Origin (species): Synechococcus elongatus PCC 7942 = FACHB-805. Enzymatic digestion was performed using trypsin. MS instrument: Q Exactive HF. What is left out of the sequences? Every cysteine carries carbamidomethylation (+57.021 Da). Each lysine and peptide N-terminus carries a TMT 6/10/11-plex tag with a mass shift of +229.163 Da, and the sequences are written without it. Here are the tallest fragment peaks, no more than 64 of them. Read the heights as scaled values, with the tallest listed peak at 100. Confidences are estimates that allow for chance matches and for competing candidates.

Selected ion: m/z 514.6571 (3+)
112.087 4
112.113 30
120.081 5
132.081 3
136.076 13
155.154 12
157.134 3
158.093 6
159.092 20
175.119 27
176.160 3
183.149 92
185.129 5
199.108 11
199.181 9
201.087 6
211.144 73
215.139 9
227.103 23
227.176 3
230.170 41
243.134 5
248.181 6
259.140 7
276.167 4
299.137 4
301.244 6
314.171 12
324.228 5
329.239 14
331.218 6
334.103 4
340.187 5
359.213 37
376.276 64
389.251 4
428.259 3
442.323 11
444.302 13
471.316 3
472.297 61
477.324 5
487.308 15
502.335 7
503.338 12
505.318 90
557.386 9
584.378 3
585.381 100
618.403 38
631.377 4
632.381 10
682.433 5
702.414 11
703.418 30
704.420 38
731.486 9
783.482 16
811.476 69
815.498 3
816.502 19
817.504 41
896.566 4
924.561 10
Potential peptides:
#1 EILPELLEK [confident, 99%]
PTMs: only the fixed ones
Chemical formula: C66[13C]8H126N12[15N]2O20
Monoisotopic mass: 1540.9482 Da
Intensity explained: 67%
Backbone bonds with an ion: 8 of 8
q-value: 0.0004
Observed mass: 1540.949 Da
Annotated peaks:
183.149 internal-LP-CO
199.108 internal-PE-CO
199.181 internal-IL-CO
211.144 internal-LP
215.139 internal-EL-CO
227.103 internal-PE
227.176 internal-IL
230.170 intact tag
243.134 internal-EL
324.228 internal-ILP
331.218 a1
340.187 internal-LPE
359.213 b1
376.276 y1
444.302 a2
472.297 b2
487.308 y2-H2O
505.318 y2
557.386 a3
585.381 b3
618.403 y3
682.433 b4
731.486 y4
783.482 a5
811.476 b5
896.566 a6
924.561 b6